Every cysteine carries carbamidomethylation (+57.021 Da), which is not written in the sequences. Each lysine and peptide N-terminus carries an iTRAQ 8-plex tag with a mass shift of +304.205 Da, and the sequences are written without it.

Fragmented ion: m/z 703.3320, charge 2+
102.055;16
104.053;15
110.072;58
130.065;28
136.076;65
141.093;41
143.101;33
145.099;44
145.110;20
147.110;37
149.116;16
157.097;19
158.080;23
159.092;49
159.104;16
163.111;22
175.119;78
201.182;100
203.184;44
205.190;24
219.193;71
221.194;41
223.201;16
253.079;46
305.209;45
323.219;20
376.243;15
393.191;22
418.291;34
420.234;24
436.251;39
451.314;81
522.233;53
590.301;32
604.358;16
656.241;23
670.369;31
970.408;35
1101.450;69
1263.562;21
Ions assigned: 102.06 imm. E | 104.05 imm. M | 159.09 imm. W | 175.12 y1 | 393.19 y3 | 436.25 b1 | 522.23 y4 | 970.41 y7
Call: MWFDESMR
Reliability: very high, 98%
Error: +1.5 ppm
Bond coverage: 4 of 7
Measured neutral mass: 1404.649 Da
Order not shown by the fragments: W2-D4, S6-M7

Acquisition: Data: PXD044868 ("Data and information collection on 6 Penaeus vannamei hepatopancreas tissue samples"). The sample was prepared from Penaeus vannamei. The sample: material: hepatopancreas; treatment: white spot syndrome virus infection; time: 12 h post infection. Enzymatic digestion was performed using trypsin. Measurements were performed with Q Exactive HF as the instrument.